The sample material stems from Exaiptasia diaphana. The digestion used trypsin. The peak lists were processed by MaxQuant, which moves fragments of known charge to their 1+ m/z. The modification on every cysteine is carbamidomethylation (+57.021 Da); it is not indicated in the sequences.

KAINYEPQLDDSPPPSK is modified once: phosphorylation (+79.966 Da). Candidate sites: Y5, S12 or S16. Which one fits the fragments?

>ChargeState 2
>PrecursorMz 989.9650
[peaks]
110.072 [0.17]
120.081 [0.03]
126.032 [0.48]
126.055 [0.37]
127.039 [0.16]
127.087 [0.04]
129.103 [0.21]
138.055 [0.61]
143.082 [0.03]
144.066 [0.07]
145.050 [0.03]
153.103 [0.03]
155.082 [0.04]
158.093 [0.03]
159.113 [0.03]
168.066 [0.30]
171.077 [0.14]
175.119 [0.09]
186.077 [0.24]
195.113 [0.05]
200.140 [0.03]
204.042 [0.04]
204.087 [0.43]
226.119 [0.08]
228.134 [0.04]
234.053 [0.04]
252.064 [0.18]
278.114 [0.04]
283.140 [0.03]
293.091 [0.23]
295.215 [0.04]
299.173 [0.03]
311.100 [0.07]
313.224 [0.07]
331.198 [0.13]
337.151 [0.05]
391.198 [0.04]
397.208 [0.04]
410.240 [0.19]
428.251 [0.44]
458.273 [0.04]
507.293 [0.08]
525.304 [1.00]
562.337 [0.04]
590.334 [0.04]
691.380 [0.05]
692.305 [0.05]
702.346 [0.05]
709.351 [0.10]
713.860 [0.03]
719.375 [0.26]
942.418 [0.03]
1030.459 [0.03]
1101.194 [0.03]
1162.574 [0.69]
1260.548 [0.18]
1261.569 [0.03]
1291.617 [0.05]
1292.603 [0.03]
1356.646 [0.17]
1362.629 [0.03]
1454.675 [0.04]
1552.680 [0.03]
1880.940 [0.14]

With the modification on S12 there is a fit to y3+ at 331.198, y4+ at 428.251 and y5+ at 525.304; with it on S16 there is not. Judged by y6+ at 692.305, b6+ at 719.375 and y11+ at 1260.548, the fit is to S12 and not to Y5. The modification is placed on S12, which gives KAINYEPQLDDS[Phospho]PPPSK.

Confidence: confident, 99%
Fragment annotation: 331.198 y3+, 428.251 y4+, 525.304 y5+, 692.305 y6+, 1260.548 y11+, 200.140 b2+, 313.224 b3+, 590.334 b5+, 719.375 b6+, 129.103 y1-H2O+, 507.293 y5-H2O+, 709.351 y7-H3PO4+, 1162.574 y11-H3PO4+, 1291.617 y12-H3PO4+, 1454.675 y13-H3PO4+, 295.215 b3-H2O+, 410.240 b4-NH3+, 702.346 b6-NH3+, 1356.646 b12-H3PO4+, 562.337 a5+, 691.380 a6+, 195.113 int PP, 226.119 int PQ, 228.134 int IN, 278.114 int NY, 299.173 int AIN, 391.198 int INY